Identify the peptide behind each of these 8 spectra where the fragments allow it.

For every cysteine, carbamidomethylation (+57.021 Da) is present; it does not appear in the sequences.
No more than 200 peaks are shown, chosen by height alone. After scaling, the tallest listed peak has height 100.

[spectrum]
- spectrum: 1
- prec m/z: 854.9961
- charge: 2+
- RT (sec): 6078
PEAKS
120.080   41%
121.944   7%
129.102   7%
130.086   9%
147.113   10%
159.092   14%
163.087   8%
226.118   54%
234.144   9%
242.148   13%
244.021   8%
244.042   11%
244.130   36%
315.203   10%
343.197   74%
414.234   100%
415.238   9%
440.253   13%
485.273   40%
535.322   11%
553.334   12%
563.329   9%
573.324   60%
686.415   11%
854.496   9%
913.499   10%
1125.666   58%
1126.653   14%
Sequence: [Carbamyl]-TVVAAVPVDKLPLESK (confidence 0.90)
Mass error: +0.3 ppm
Share of listed intensity explained: 71%
Bonds covered: 9 of 15
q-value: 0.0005
Measured neutral mass: 1707.978 Da
Assignments: b(4) at 414.234, b(3) at 343.197, y(5) at 573.324, b(2)-H2O at 226.118, b(5) at 485.273, b(2) at 244.130, internal PVDK at 440.253, internal VAA at 242.148, internal PVDKL at 553.334, y(6) at 686.415, y(1) at 147.113, a(3) at 315.203, y(1)-NH3 at 130.086, y(2) at 234.144, y(10) 2+ at 563.329, b(4) iso1 at 415.238, y(1)-H2O at 129.102

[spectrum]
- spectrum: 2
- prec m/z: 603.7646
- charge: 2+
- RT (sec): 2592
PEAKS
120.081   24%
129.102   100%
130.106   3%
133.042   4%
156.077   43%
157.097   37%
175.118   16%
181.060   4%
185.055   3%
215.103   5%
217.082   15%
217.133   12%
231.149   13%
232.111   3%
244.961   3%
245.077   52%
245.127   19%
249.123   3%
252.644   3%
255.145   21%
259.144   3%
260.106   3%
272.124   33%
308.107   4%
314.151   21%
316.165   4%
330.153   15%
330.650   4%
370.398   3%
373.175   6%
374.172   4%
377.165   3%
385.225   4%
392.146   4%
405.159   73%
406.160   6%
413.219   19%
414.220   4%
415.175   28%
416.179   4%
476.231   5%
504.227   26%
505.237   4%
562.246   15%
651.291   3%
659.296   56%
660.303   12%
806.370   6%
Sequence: GVDEFPFCVH (confidence 0.99)
Mass error: -2.4 ppm
Share of listed intensity explained: 83%
Bonds covered: 8 of 9
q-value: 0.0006
Measured neutral mass: 1205.515 Da
Assignments: a(2) at 129.102, internal PFC at 405.159, y(5) at 659.296, internal DE at 245.077, y(1) at 156.077, b(2) at 157.097, b(3) at 272.124, y(3) at 415.175, internal PFCV at 504.227, immonium F at 120.081, y(2) at 255.145, internal FP at 245.127, y(5) 2+ at 330.153, internal DE-CO at 217.082, y(4) at 562.246, y(5) iso1 at 660.303, internal FP-CO at 217.133, y(6) at 806.370, internal PFC iso1 at 406.160, internal VD at 215.103, y(3) iso1 at 416.179, immonium C(cam) at 133.042, internal DEF at 392.146, internal EFP at 374.172, internal FC at 308.107, internal CV-CO at 232.111, a(2) iso1 at 130.106, internal CV at 260.106

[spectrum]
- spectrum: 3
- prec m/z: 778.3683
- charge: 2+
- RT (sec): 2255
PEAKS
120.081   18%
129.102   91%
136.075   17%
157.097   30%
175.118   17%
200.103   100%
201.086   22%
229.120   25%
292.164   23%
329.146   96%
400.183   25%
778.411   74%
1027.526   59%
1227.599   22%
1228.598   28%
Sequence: [Carbamyl]-GVEAESIEEMYKK (confidence 0.40)
Measured neutral mass: 1554.722 Da
Assignments: b(2) at 200.103, b(3) at 329.146, y(1)-H2O at 129.102, y(8) at 1027.526, y(10) iso1 at 1228.598, internal VE at 229.120, b(4) at 400.183, internal YK at 292.164, y(10) at 1227.599, internal EA at 201.086, immonium Y at 136.075

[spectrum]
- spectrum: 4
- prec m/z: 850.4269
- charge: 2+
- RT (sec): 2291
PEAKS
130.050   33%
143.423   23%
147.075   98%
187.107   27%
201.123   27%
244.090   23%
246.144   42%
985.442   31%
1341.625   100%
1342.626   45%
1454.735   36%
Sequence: EVLQREDDLNEIVQ (confidence 0.90)
Mass error: -1.9 ppm
Share of listed intensity explained: 90%
Bonds covered: 4 of 13
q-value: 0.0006
Measured neutral mass: 1698.839 Da
Assignments: b(11) at 1341.625, y(1) at 147.075, b(11) iso1 at 1342.626, y(2) at 246.144, b(12) at 1454.735, y(1)-NH3 at 130.050, b(8) at 985.442, a(2) at 201.123, internal NE at 244.090

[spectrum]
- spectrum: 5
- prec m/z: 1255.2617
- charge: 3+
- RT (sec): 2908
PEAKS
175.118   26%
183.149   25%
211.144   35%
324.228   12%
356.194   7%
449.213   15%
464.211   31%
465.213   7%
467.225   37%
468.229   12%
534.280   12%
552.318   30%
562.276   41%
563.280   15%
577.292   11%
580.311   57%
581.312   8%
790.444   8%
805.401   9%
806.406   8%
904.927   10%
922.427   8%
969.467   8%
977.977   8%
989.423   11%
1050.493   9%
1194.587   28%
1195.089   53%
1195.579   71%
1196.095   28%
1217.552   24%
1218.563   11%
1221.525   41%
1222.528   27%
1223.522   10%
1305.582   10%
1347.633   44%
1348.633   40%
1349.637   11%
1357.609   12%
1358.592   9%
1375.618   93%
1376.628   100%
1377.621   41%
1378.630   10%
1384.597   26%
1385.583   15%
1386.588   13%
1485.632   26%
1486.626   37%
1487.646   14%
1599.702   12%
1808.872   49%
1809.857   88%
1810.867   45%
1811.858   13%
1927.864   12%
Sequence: RNSGFPQSDLDSAPPGSQIPLLTYGDEDVEISSDR as its M+1 isotope (confidence 0.90)
Share of listed intensity explained: 72%
Bonds covered: 11 of 34
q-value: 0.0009
Measured neutral mass: 3762.763 Da (M+1 peak)
Assignments: b(13) iso1 at 1376.628, b(13) at 1375.618, internal PPGSQI at 580.311, y(22) 2+ iso1 at 1195.089, y(16) at 1808.872, a(13) at 1347.633, b(13) iso2 at 1377.621, y(11) at 1221.525, b(5) at 562.276, a(13) iso1 at 1348.633, internal PPGSQ at 467.225, y(13) iso1 at 1486.626, internal IP at 211.144, y(4) at 464.211, y(22) 2+ at 1194.587, y(11) iso1 at 1222.528, y(1) at 175.118, y(12) at 1384.597, y(13) at 1485.632, internal IP-CO at 183.149, b(11) at 1217.552, b(5) iso1 at 563.280, a(5) at 534.280, internal IPL at 324.228, internal PPGSQ iso1 at 468.229, b(13)-H2O at 1357.609, y(5) at 577.292, b(11) iso1 at 1218.563, a(13) iso2 at 1349.637, b(13) iso3 at 1378.630, y(16) 2+ at 904.927, y(11) iso2 at 1223.522, b(13)-NH3 at 1358.592, y(7) at 805.401, internal PPGSQI iso1 at 581.312, b(19) 2+ at 977.977, b(19)-NH3 2+ at 969.467, y(7) iso1 at 806.406, y(4) iso1 at 465.213

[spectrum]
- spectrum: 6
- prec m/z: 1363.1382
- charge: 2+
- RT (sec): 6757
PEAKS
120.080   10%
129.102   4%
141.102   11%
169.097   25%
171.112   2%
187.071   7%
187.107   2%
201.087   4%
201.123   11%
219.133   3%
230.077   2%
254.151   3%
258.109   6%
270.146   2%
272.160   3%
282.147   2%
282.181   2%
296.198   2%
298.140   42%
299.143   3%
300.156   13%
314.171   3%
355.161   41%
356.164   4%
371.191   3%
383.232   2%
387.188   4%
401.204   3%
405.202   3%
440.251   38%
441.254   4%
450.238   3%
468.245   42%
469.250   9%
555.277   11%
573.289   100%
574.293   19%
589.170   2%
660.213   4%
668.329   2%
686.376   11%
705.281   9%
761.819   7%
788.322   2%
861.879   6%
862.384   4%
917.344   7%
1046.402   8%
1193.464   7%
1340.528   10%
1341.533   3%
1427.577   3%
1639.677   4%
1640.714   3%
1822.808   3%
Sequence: NDDEDAKEEFFSLVTVAEIPAEGLS (confidence 0.99)
Mass error: -1.3 ppm
Share of listed intensity explained: 88%
Bonds covered: 13 of 24
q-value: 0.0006
Measured neutral mass: 2724.262 Da
Assignments: y(6) at 573.289, internal PAEGL at 468.245, internal PAE at 298.140, internal PAEG at 355.161, internal PA at 169.097, y(6) iso1 at 574.293, internal VAE at 300.156, y(7) at 686.376, internal PA-CO at 141.102, y(6)-H2O at 555.277, y(2)-H2O at 201.123, immonium F at 120.080, b(11) at 1340.528, internal PAEGL iso1 at 469.250, b(12)-H2O 2+ at 705.281, b(9) at 1046.402, internal DA at 187.071, b(10) at 1193.464, b(13)-H2O 2+ at 761.819, b(8) at 917.344, b(15)-H2O 2+ at 861.879, internal AEG at 258.109, internal AE at 201.087, b(15)-H2O 2+ iso1 at 862.384, internal PAEG iso1 at 356.164, y(4)-H2O at 387.188, b(6) at 660.213, y(4) at 405.202, internal TVA-H2O at 254.151, b(12) at 1427.577, y(2) at 219.133, internal TVAE at 401.204, b(16)-NH3 at 1822.808, internal TVA at 272.160, b(11) iso1 at 1341.533, internal AEI at 314.171, internal PAE iso1 at 299.143, internal AEGL at 371.191, b(7) at 788.322, b(2) at 230.077, internal VAE-H2O at 282.147, b(5) at 589.170, internal IPA at 282.181, internal VA at 171.112

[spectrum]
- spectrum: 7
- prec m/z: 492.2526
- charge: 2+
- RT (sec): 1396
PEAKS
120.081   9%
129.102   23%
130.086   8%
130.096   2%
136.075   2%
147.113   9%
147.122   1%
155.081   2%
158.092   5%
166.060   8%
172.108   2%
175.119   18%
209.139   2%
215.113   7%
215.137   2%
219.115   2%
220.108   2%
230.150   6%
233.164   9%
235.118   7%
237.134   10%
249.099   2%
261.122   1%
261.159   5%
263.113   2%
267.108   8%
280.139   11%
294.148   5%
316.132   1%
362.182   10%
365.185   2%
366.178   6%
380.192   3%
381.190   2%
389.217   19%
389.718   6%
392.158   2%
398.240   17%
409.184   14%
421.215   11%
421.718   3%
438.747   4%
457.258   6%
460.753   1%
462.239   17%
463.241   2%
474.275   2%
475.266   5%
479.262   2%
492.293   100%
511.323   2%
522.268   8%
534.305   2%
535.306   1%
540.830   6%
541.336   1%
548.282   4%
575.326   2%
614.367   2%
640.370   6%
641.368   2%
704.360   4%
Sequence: [Carbamyl]-VHEIPAM[Oxidation]K (confidence 0.90)
Mass error: +0.0 ppm
Share of listed intensity explained: 43%
Bonds covered: 7 of 7
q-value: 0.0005
Measured neutral mass: 982.491 Da
Assignments: y(1)-H2O at 129.102, y(7)-CH4SO 2+ at 389.217, y(4) at 462.239, y(4)-CH4SO at 398.240, b(3) at 409.184, y(7) 2+ at 421.215, b(2) at 280.139, internal HEI-H2O at 362.182, y(1) at 147.113, b(4) at 522.268, y(1)-NH3 at 130.086, y(7)-CH4SO 2+ iso1 at 389.718, y(6)-CH4SO at 640.370, y(2)-CH4SO at 230.150, y(2) at 294.148, y(6) at 704.360, internal HEI at 380.192, y(7) 2+ iso1 at 421.718, y(5)-CH4SO at 511.323, y(6)-CH4SO iso1 at 641.368, y(3) at 365.185, y(5) at 575.326, a(3) at 381.190, y(4) iso1 at 463.241, internal PAM[Oxidation] at 316.132

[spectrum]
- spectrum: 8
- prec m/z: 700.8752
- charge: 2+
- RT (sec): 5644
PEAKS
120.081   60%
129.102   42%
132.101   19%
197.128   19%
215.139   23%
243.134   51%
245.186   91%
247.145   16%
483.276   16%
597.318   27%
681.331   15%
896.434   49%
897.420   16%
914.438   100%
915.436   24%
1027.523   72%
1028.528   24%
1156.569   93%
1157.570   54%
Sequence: FVVHNTSELELL (confidence 0.99)
Mass error: +0.8 ppm
Share of listed intensity explained: 92%
Bonds covered: 7 of 11
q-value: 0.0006
Taxon: Arabidopsis thaliana
Measured neutral mass: 1399.736 Da
Assignments: b(8) at 914.438, b(10) at 1156.569, y(2) at 245.186, b(9) at 1027.523, immonium F at 120.081, b(10) iso1 at 1157.570, internal EL at 243.134, b(8)-H2O at 896.434, b(5) at 597.318, b(8) iso1 at 915.436, b(9) iso1 at 1028.528, internal EL-CO at 215.139, y(1) at 132.101, b(2) at 247.145, b(4) at 483.276, b(8)-NH3 at 897.420, b(6)-NH3 at 681.331

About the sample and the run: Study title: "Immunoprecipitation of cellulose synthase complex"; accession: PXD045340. Source organism: Arabidopsis thaliana. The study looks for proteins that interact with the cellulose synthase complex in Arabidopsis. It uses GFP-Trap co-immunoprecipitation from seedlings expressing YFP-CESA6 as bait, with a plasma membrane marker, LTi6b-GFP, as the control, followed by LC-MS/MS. The sample: material: seedlings; genotype: expressing LTi6b-GFP; treatment: control bait LTi6b-GFP; time: 10 days old; extract: GFP-Trap immunoprecipitation, on-bead trypsin digest. Digest: trypsin. Spectra were acquired by HCD fragmentation; the instrument was Q Exactive.